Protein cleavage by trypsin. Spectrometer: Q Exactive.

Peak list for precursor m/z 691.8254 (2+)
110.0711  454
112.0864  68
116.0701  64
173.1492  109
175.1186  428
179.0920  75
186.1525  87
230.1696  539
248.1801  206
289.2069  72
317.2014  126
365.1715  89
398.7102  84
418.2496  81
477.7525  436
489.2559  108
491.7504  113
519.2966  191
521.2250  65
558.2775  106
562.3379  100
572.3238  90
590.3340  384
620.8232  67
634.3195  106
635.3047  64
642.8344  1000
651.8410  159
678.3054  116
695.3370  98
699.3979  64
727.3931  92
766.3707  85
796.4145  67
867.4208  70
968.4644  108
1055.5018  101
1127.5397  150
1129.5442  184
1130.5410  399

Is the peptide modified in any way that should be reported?
Yes. Modification entry: a TMT 6/10/11-plex tag on the N-terminus and phosphorylation on S6.

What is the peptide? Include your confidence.
(+229.16)-STTAHS(+79.97)WQR [high]

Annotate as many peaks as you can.
y1: 175.1186
y3: 489.2559
b1: 317.2014
b2: 418.2496
b3: 519.2966
b4: 590.3340
b5: 727.3931
y4-98: 558.2775
y5-98: 695.3370
y6-98: 766.3707
y7-98: 867.4208
y8-98: 968.4644
b4-18: 572.3238
b6-98: 796.4145
b6-98(2+): 398.7102
b7-98(2+): 491.7504
a1: 289.2069
a4: 562.3379
a5: 699.3979
precursor-98(2+): 642.8344
imm. H: 110.0711
imm. R-17: 112.0864
cleaved tag: 230.1696

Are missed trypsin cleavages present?
Zero.

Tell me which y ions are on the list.
y1 and y3.

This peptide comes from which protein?
G patch domain-containing protein 8 (GPATCH8, Q9UKJ3), residues 976 to 984.

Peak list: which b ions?
b1, b2, b3, b4 and b5.